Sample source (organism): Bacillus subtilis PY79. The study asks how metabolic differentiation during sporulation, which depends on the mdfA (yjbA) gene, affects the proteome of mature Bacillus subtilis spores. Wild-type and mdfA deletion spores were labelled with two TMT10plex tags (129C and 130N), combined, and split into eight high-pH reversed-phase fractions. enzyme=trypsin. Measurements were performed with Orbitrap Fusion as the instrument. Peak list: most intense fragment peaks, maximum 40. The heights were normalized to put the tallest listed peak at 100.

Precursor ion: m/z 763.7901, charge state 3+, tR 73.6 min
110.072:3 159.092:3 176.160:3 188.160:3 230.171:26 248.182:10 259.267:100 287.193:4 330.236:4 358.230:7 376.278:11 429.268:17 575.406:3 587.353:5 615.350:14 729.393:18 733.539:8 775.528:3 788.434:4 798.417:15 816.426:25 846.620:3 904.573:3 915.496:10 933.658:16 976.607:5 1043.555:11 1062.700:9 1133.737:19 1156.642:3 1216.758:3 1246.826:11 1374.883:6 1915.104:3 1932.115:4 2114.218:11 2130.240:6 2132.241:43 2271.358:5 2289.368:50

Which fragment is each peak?
159.092 (W immonium), 230.171 (whole tag), 287.193 (b(1)), 330.236 (a(2)), 358.230 (b(2)), 376.278 (y(1)), 429.268 (b(3)), 587.353 (a(4)), 615.350 (b(4)), 729.393 (b(5)), 733.539 (y(2)), 788.434 (a(6)), 798.417 (b(6)-H2O), 816.426 (b(6)), 846.620 (y(3)), 915.496 (b(7)), 933.658 (y(4)), 1043.555 (b(8)), 1062.700 (y(5)), 1133.737 (y(6)), 1156.642 (b(9)), 1246.826 (y(7)), 1374.883 (y(8)), 1915.104 (y(13)-NH3), 2289.368 (prec)

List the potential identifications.
[TMT6plex]-GAAWNSVQIAESLK[TMT6plex]K[TMT6plex]
Estimated probability: 99%

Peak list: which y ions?
y1, y2, y3, y4, y5, y6, y7 and y8.

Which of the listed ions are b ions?
b1, b2, b3, b4, b5, b6, b7, b8 and b9.